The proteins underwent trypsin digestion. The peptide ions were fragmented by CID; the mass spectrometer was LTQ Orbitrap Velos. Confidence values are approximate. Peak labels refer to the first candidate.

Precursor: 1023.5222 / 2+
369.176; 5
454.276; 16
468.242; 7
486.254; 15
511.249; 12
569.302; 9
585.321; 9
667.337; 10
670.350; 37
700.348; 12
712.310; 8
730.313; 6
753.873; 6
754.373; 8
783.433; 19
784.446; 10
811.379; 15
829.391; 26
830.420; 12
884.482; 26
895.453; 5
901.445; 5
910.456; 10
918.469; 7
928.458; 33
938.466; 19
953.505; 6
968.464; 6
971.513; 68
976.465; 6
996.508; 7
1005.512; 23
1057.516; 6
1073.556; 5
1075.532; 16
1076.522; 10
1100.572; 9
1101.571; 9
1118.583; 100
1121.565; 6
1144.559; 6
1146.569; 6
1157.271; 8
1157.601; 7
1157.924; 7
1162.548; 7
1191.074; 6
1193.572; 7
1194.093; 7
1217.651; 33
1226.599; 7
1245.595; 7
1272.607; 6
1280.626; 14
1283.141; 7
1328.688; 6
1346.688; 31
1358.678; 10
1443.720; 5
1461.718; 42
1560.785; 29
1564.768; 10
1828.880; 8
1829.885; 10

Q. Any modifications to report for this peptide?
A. Yes. Present: deamidation on Q8.

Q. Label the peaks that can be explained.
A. {"b4-H2O": 369.18, "y4": 454.28, "b5-H2O": 468.24, "b5": 486.25, "y5": 569.30, "b6": 585.32, "y6": 670.35, "b7": 700.35, "y7": 783.43, "b8-H2O": 811.38, "b8": 829.39, "y8": 884.48, "b9-H2O": 910.46, "b9": 928.46, "y17^2+": 938.47, "y9-H2O": 953.51, "y9": 971.51, "b10-H2O": 1057.52, "b10": 1075.53, "y10-H2O": 1100.57, "y10-H2O isotope": 1101.57, "y10": 1118.58, "b11-H2O": 1144.56, "b11": 1162.55, "y11": 1217.65, "b12-H2O": 1245.60, "y12-H2O": 1328.69, "y12": 1346.69, "b13-H2O": 1358.68, "y13-H2O": 1443.72, "y13": 1461.72, "y14": 1560.79, "b17": 1828.88, "b17 isotope": 1829.89}

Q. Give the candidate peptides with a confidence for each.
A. AVSEVVDQ[Deamidated]VFSTITDHVAK
Estimated confidence: almost certain

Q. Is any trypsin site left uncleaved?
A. Count: 0.

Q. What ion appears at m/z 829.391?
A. m/z 829.391 is labelled b8, which refers to the first 8 residues (AVSEVVDQ), charge 1+.

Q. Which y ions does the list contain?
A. y4, y5, y6, y7, y8, y9, y10, y11, y12, y13, y14 and y17.

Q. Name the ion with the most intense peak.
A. That's y10 at m/z 1118.583, in other words the last 10 residues (FSTITDHVAK), charge 1+.